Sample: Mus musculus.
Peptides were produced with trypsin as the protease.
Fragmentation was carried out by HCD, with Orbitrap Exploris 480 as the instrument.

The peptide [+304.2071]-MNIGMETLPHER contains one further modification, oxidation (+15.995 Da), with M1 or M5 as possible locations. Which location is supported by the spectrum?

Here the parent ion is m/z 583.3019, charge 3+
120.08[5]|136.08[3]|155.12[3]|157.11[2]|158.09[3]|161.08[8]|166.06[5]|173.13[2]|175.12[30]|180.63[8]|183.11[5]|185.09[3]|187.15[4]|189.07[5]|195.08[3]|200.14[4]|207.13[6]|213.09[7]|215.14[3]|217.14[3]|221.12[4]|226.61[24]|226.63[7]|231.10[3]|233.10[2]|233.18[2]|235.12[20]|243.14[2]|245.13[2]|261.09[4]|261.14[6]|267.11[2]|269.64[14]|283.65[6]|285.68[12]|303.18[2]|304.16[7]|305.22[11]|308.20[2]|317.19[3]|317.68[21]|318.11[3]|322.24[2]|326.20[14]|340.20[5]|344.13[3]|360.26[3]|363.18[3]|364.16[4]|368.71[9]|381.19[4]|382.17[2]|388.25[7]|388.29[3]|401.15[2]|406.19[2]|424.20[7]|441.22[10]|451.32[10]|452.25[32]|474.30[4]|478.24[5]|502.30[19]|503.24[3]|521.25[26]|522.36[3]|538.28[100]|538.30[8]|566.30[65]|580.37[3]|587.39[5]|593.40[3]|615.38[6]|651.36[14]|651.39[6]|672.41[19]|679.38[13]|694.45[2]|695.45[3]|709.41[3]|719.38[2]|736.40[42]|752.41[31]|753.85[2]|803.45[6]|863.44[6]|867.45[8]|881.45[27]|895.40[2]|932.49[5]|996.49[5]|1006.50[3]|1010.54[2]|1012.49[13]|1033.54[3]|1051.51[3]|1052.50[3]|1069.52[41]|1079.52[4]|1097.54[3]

b2 at 566.30, b4 at 736.40 and y9 at 1069.52: consistent with M1, not with M5. The position is M1, as in [+304.2071]-M[+15.9949]NIGMETLPHER.

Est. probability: 99%
Interpreted peaks: y1-18 = 157.11 | y1-17 = 158.09 | GM-28 internal = 161.08 | y1 = 175.12 | TL-28 internal = 187.15 | GM internal = 189.07 | PH-28 internal = 207.13 | ET-18 internal = 213.09 | TL internal = 215.14 | y3^2 = 221.12 | ET internal = 231.10 | ME-28 internal = 233.10 | PH internal = 235.12 | ME internal = 261.09 | HE internal = 267.11 | y4^2 = 269.64 | y2 = 304.16 | intact tag = 305.22 | GME internal = 318.11 | PHE internal = 364.16 | y3-17 = 424.20 | y3 = 441.22 | b1 = 452.25 | b2-64 = 502.30 | y4-17 = 521.25 | y4 = 538.28 | a2 = 538.30 | b2 = 566.30 | b3-64 = 615.38 | y5 = 651.36 | a3 = 651.39 | b4-64 = 672.41 | b3 = 679.38 | b4-17 = 719.38 | b4 = 736.40 | y6 = 752.41 | b5-64 = 803.45 | y7-18 = 863.44 | b5 = 867.45 | y7 = 881.45 | b6-64 = 932.49 | b6 = 996.49 | y8 = 1012.49 | b7-64 = 1033.54 | y9-18 = 1051.51 | y9-17 = 1052.50 | y9 = 1069.52 | b7-18 = 1079.52 | b7 = 1097.54